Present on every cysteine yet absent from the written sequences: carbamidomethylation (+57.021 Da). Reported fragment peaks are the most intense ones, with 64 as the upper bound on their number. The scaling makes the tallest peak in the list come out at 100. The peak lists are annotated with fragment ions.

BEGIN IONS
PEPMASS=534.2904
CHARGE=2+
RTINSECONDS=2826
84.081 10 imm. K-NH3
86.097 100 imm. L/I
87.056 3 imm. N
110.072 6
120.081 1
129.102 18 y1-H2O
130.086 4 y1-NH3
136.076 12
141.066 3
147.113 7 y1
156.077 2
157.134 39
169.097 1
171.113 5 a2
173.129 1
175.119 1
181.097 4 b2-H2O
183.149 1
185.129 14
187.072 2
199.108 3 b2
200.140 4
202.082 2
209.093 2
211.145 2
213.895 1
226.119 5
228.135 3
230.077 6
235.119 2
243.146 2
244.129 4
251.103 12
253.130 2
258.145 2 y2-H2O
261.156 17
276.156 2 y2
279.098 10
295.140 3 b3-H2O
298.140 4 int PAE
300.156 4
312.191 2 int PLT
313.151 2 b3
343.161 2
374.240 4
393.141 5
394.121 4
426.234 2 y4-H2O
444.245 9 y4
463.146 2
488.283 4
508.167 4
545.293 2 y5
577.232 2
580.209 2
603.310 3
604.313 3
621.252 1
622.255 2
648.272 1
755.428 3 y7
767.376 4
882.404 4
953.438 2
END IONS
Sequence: PTNPLTPAEK (85%)
Modifications: none
Elemental formula: C47H78N12O16
Theoretical neutral mass: 1066.5659 Da
Cleavages seen: 6 of 9
Residues whose order the peaks leave open: P1-T2, P4-L5, P7-A8

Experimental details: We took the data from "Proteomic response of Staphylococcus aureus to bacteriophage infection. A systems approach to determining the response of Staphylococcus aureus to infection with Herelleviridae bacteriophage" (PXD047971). The sample was prepared from Staphylococcus aureus. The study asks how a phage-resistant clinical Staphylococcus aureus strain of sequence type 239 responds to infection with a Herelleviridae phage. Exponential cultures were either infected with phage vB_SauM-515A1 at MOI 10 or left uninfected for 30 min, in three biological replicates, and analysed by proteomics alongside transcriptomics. Sample details: strain: SA191REV (sequence type 239); material: cells; medium: LB. The peptides result from digestion with trypsin. Data were collected on Q Exactive HF.